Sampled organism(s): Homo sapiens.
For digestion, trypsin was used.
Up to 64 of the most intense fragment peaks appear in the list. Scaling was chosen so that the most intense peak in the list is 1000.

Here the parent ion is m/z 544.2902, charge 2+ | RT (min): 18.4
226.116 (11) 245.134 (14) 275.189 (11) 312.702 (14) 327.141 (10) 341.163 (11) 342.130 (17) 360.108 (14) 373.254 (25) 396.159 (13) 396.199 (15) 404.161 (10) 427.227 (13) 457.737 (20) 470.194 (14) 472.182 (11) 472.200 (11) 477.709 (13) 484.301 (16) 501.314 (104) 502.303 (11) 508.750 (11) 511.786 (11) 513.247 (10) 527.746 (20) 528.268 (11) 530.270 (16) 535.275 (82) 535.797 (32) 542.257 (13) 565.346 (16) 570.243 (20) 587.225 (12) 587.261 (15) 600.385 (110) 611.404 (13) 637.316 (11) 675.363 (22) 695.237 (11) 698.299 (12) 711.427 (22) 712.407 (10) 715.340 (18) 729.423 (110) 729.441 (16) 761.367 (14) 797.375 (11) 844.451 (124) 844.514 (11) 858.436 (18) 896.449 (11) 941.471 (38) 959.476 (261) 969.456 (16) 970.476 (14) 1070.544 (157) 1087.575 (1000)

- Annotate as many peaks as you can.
  - y3+, 373.254
- y4+, 501.314
- y5+, 600.385
- y6+, 729.423
- y7+, 844.451
- y8+, 959.476
- b5+, 587.261
- y8-H2O+, 941.471
- b2-H2O+, 226.116
- b3-NH3+, 342.130
- b5-NH3+, 570.243
- b6-NH3+, 698.299
- prec+, 1087.575
- int DEVQ, 472.200

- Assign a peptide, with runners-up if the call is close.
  {"KDDEVQVVR": "near certain, 99%"}